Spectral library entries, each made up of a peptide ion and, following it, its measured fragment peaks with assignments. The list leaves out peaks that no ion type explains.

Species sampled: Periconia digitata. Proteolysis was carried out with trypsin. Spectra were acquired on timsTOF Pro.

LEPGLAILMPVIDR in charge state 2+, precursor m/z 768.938
	339.199  1 PGLA internal
	403.222  1 y3
	452.285  2 PGLAI internal
	565.370  2 PGLAIL internal
	599.346  7 y5
	694.400  2 b7
	730.387  8 y6
	843.468  14 y7
	939.540  2 y8-NH3
	956.557  10 y8
	1027.587  6 y9
	1294.755  100 y12
ID confidence: very strong

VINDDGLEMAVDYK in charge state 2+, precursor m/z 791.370
	425.198  10 y3
	442.227  8 b4
	524.270  9 y4
	595.306  16 y5
	676.296  6 y12-H2O^2
	710.325  5 b7-NH3
	726.347  27 y6
	855.387  28 y7
	968.467  11 y8
	1025.494  14 y9
	1140.521  38 y10
	1157.542  10 b11
	1255.545  22 y11
	1352.563  58 y12-NH3
	1369.592  100 y12
ID confidence: very strong

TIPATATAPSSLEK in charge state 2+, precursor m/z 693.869
	466.258  1 b5-H2O
	660.347  9 y6
	731.383  4 y7
	832.436  10 y8
	903.477  7 y9
	986.508  2 y10-H2O
	1004.518  14 y10
	1075.558  6 y11
	1154.594  18 y12-H2O
	1172.605  100 y12
ID confidence: very strong

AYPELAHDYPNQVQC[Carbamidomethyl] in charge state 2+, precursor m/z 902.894
	307.103  11 y2
	406.170  3 y3
	534.231  2 y4
	567.285  5 PNQVQ internal
	691.799  2 b12-NH3^2
	728.304  3 y6-NH3
	745.326  35 y6
	749.846  2 b13^2
	777.329  6 y13-NH3^2
	893.892  3 precursor-H2O^2
	897.392  6 b8
	1060.471  25 b9
	1157.525  2 b10
	1160.470  2 y9
	1231.489  3 y10
	1399.612  22 b12
	1481.654  4 b13-NH3
	1498.691  9 b13
	1570.717  46 y13
	1626.744  25 b14
	1804.782  100 precursor
ID confidence: very strong

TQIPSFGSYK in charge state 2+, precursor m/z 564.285
	230.111  8 b2
	343.195  4 b3
	393.192  1 y7^2
	454.225  1 y4
	601.290  4 y5
	688.326  4 y6
	767.367  3 y7-H2O
	785.377  100 y7
	880.449  1 y8-H2O
	898.459  38 y8
ID confidence: very strong